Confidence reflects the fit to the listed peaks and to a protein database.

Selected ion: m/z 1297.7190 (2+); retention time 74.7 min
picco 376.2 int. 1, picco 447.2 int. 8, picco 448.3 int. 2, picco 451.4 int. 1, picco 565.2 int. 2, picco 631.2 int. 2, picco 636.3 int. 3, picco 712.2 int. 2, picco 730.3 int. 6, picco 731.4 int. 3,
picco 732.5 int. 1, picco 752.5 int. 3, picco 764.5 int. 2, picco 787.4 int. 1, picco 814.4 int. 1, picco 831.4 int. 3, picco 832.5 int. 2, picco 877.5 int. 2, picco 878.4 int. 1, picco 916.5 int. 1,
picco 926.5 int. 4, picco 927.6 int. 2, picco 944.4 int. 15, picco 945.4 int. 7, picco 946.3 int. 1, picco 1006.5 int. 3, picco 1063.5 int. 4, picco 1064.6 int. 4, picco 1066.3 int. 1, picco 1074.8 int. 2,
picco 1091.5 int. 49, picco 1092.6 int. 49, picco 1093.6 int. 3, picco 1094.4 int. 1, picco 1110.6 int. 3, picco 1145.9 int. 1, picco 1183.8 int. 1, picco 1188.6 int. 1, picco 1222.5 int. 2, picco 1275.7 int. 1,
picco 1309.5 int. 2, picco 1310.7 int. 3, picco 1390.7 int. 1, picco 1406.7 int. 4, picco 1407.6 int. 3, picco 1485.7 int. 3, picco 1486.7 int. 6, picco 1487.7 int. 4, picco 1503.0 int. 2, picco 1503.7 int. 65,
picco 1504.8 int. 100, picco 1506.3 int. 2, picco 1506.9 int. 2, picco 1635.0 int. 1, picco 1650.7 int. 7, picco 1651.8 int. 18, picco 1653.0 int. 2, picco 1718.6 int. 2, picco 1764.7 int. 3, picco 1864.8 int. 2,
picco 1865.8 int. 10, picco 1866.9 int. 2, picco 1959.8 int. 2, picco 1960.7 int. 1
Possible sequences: {"(+304.21)-AAPSVTLFPPSSEELQANK(+304.21)": "99%"}
Theoretical neutral mass: 2593.4249 Da; Matched intensity: 48%; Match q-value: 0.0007
Interpreted peaks: b2 = 447.2 | b2 13C = 448.3 | y2 = 565.2 | b4 = 631.2 | y3 = 636.3 | b5 = 730.3 | b5 13C = 731.4 | y11++ = 752.5 | b6 = 831.4 | y5 = 877.5 | y5 13C = 878.4 | b7-H2O = 926.5 | b7-H2O 13C = 927.6 | b7 = 944.4 | b7 13C = 945.4 | y6 = 1006.5 | a8 = 1063.5 | b8 = 1091.5 | b9 = 1188.6 | y9 = 1309.5 | y10 = 1406.7 | y10 13C = 1407.6 | y11-H2O = 1485.7 | y11-NH3 = 1486.7 | y11-NH3 13C = 1487.7 | y11 = 1503.7 | y12 = 1650.7 | y14 = 1864.8

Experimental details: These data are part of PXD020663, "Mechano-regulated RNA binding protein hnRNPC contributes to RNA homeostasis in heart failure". Species of origin: Homo sapiens. Enzyme: trypsin. Instrument used: Orbitrap Fusion Lumos. Fragmentation used: CID. Fragments were measured at unit resolution, so match them within 0.5 m/z.